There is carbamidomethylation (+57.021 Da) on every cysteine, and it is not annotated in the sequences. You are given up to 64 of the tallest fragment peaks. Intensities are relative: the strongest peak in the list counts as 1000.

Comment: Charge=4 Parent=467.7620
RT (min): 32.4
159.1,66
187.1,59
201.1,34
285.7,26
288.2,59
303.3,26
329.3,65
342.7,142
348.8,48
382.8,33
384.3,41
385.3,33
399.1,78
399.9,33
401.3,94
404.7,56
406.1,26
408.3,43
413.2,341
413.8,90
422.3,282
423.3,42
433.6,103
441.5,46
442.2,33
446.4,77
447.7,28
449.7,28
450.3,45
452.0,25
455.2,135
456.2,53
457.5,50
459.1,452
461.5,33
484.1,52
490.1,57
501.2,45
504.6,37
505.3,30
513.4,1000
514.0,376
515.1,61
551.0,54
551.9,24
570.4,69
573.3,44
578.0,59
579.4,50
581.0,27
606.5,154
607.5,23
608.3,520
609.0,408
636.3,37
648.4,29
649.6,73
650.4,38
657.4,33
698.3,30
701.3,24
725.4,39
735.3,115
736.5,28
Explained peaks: 288.2 (y(2) +LR) | 401.3 (y(3) +L) | 513.4 (y(8)^2+) | 342.7 (y(8)^3+) | 606.5 (y(10)^2+ +GE) | 433.6 (y(11)^3+ +S) | 455.2 (b(5)) | 570.4 (b(6) +D) | 657.4 (b(7) +S) | 422.3 (b(9)^2+ +GE) | 413.2 (b(9)-H2O^2+) | 456.2 (b(5) M+1)
Rank 1: KLAAADSGEPRENQLLR
Est. probability: 99%
Other possibilities: none
Modified residues: none
Calculated monoisotopic mass: 1866.9912 Da
Precursor error: +14.8 ppm
Share of listed intensity explained: 39%
Backbone bonds with an ion: 6 of 16
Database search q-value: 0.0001
Order not fixed by the main ion series: K1-A5, G8-E9, P10-Q14, L16-R17

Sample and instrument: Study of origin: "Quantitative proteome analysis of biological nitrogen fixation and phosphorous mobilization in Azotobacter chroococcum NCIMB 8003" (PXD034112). The sample: organism: Azotobacter chroococcum; strain: NCIMB 8003; material: cells. Digestion was done with trypsin. Precursors were fragmented using CID; instrument: Orbitrap Fusion. Fragment m/z values are accurate only to about 0.5.